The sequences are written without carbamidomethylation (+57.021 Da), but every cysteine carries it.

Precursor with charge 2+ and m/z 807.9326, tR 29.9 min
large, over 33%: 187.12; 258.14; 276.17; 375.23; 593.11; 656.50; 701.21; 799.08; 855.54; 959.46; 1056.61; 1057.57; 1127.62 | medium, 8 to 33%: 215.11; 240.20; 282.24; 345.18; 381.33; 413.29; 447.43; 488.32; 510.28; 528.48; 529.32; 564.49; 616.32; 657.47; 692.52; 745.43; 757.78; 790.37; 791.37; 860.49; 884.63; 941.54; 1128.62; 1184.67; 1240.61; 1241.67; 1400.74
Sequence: TLTDKGDEVPALVEK - firm
Modifications: none | Monoisotopic mass: 1613.8512 Da | Error: -0.4 ppm | Share of listed intensity explained: 77% | Backbone bonds with an ion: 11 of 14 | Stretches of unproven order: T3-D4, P10-A11, E14-K15
Marked peaks:
ion	m/z
a2	187.12
b2	215.11
y2-H2O	258.14
y2	276.17
y3	375.23
b4-H2O	413.29
y4	488.32
b11^2	564.49
y11^2	593.11
b6	616.32
y6	656.50
y6+i	657.47
y13^2	701.21
y14^2	757.78
precursor-H2O^2	799.08
b8	860.49
y8	884.63
b9-H2O	941.54
b9	959.46
y10	1056.61
y10+i	1057.57
b11	1127.62
b11+i	1128.62
y11	1184.67
b12	1240.61
b12+i	1241.67
y13	1400.74

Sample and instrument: Experimental condition: organism: enrichment culture (Acetobacterium wieringae and Comamonas sp.); material: cells; medium: H2/bicarbonate minimal medium; treatment: isoprene; time: 10 days. Proteins were subjected to digestion with trypsin. The measurements used Orbitrap Fusion Lumos as the mass spectrometer and HCD for fragmentation. Fragment m/z values are accurate only to about 0.5.